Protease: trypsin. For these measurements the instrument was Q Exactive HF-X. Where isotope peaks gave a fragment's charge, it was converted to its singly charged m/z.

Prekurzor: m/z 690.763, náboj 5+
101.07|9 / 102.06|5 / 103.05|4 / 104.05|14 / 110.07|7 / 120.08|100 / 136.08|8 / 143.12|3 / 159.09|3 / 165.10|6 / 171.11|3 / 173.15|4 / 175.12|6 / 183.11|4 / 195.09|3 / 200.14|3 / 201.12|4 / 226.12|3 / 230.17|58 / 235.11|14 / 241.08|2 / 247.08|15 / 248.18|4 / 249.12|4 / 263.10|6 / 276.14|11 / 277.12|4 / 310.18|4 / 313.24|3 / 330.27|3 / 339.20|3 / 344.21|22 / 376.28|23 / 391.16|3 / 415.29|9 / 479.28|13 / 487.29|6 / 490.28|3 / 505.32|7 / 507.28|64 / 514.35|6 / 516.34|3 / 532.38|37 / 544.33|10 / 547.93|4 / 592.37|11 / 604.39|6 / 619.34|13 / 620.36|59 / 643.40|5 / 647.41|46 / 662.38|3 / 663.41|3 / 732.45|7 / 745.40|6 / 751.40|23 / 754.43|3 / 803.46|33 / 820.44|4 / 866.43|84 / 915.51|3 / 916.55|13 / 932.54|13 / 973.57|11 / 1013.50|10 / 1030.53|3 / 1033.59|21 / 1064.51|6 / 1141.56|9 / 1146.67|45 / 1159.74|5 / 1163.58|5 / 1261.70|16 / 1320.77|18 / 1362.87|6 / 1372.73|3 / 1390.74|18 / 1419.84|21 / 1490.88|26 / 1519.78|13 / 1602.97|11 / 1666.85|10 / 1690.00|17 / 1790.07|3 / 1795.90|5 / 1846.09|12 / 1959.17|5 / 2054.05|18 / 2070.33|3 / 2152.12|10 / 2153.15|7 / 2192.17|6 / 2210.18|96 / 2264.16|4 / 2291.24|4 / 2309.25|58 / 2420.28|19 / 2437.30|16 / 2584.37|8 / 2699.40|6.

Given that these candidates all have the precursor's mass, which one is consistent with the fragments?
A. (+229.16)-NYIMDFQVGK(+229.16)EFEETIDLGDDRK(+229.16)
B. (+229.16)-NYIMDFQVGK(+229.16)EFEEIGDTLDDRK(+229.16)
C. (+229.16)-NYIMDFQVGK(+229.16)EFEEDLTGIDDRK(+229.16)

C, i.e. (+229.16)-NYIMDFQVGK(+229.16)EFEEDLTGIDDRK(+229.16). Number of matched b and y ions: 23 for A, 22 for B and 25 for C.

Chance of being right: 99%
Identified fragments: 120.08 (F immonium), 2210.18 (y15), 866.43 (b5), 507.28 (b2), 620.36 (b3), 230.17 (cleaved tag), 2309.25 (y16), 647.41 (y3), 1146.67 (y8), 532.38 (y2), 376.28 (y1), 751.40 (b4), 344.21 (b1), 1033.59 (y7), 2420.28 (y17-NH3), 1390.74 (y10), 2437.30 (y17), 1261.70 (y9), 247.08 (int(MD)), 104.05 (M immonium), 235.11 (int(DF-CO)), 479.28 (a2), 1519.78 (y11), 932.54 (y6), 592.37 (a3), 276.14 (int(FQ)), 544.33 (int(GK(+229.16)E)), 1666.85 (y12), 1013.50 (b6), 415.29 (int(GK(+229.16))), 101.07 (Q immonium), 1141.56 (b7), 136.08 (Y immonium), 2584.37 (y18), 2153.15 (y14), 745.40 (y4-NH3), 2192.17 (y15-H2O), 2699.40 (y19), 514.35 (int(VGK(+229.16))), 263.10 (int(DF)), 643.40 (int(VGK(+229.16)E)), 1795.90 (y13), 102.06 (E immonium), 277.12 (int(EF)), 2291.24 (y16-H2O), 249.12 (int(EF-CO)), 143.12 (int(GI-CO)), 1372.73 (y10-H2O), 171.11 (int(GI)), 391.16 (int(DFQ)), 1030.53 (b13++), 915.51 (y6-NH3)